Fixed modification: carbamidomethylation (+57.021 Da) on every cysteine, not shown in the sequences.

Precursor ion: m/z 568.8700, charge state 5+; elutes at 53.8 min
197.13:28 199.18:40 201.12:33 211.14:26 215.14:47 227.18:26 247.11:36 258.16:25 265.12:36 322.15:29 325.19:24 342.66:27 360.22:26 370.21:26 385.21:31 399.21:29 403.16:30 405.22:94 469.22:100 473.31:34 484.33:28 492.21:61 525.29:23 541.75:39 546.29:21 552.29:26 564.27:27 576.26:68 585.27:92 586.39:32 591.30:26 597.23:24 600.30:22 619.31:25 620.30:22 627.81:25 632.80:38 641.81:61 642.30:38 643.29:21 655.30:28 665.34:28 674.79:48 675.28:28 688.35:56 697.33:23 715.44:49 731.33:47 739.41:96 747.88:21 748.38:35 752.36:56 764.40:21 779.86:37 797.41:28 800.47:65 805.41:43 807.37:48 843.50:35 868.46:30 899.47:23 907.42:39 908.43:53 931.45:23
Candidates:
* ALKCEEHDVSLPLSEHNEPWFM[+15.9949]R 0.90
Precursor mass error: +2.8 ppm | Matched intensity: 38% | Cleavages seen: 10 of 22 | Observed mass: 2839.314 Da | Order not fixed by the main ion series: A1-E6, H7-D8, P12-L13, S14-E18, M22-R23
Peak identities:
* 322.15 = y2
* 469.22 = y3
* 655.30 = y4
* 752.36 = y5
* 674.79 = y10++
* 779.86 = y12++
* 731.33 = b6
* 492.21 = b8++
* 541.75 = b9++
* 585.27 = b10++
* 641.81 = b11++
* 258.16 = y2-CH4SO
* 405.22 = y3-CH4SO
* 591.30 = y4-CH4SO
* 688.35 = y5-CH4SO
* 931.45 = y7-CH4SO
* 576.26 = b10-H2O++
* 632.80 = b11-H2O++
Probable co-eluting peptide: EYQELLNVK, 2+, precursor 568.31. Ions: y3 360.22, y4 473.31, y5 586.39, y7 843.50

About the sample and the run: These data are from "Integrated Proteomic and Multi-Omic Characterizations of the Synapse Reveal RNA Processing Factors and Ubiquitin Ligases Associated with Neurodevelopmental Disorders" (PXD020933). The study's record names Homo sapiens and Mus musculus. Sample details: strain: hiPSC-derived induced neurons; material: induced neurons; time: 3 weeks; extract: postsynaptic density fraction. Proteins were proteolysed with trypsin. Setup: Q Exactive, HCD.